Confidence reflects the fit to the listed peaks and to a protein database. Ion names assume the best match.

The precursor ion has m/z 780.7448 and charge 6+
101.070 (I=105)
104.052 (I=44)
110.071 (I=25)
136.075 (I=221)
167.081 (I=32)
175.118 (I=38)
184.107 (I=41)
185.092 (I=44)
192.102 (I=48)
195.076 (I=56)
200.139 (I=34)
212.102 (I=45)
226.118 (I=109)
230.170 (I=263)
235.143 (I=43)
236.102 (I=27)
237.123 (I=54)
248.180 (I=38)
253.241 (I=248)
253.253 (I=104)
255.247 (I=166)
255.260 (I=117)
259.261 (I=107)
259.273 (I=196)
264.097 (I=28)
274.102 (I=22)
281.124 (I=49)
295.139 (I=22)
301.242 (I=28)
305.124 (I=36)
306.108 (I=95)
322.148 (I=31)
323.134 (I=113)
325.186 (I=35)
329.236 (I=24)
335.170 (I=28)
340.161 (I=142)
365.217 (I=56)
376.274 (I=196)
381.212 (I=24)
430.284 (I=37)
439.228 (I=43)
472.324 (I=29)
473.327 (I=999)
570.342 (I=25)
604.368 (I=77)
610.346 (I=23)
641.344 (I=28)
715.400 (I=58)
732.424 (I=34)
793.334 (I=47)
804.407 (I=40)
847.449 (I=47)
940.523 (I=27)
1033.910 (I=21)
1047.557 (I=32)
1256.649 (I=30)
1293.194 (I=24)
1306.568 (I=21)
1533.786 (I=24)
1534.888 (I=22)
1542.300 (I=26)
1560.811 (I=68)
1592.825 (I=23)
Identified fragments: 376.274 [y1] | 473.327 [y2] | 604.368 [y3] | 732.424 [y4] | 847.449 [y5] | 1047.557 [y7] | 212.102 [b2] | 340.161 [b3] | 439.228 [b4] | 715.400 [y4-NH3] | 195.076 [b2-NH3] | 322.148 [b3-H2O] | 323.134 [b3-NH3] | 184.107 [a2] | 167.081 [int PS-H2O] | 185.092 [int PS] | 226.118 [int PQ] | 325.186 [int PQV] | 570.342 [int DK[TMT6plex]P] | 610.346 [int HDK[TMT6plex]] | 940.523 [int PDQLEK[TMT6plex]] | 101.070 [imm Q] | 104.052 [imm M] | 110.071 [imm H] | 136.075 [imm Y] | 230.170 [intact tag]
Putative peptide: NPQVYTNGLQADVHDK[TMT6plex]PDQLEK[TMT6plex]PLTM[Oxidation]QPSLDQMPK[TMT6plex]
How sure: 0.90
Elemental formula: C196[13C]12H335N50[15N]3O64S2
Monoisotopic mass: 4678.4343 Da
Error: -2.0 ppm
Cleavages seen: 9 of 34
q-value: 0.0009
Stretches of unproven order: N1-P2, Y5-P28, S29-L30

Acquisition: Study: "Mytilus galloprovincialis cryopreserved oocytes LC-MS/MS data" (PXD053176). The sample is from Mytilus galloprovincialis. The sample: material: oocytes; multiplexed conditions: seawater control, DMSO 1.5 M, ethylene glycol 1.5 M, each cryoprotectant with flash freezing or monitored slow freezing; fraction: 5. Cleavage enzyme: trypsin. Acquired on LTQ Orbitrap Elite.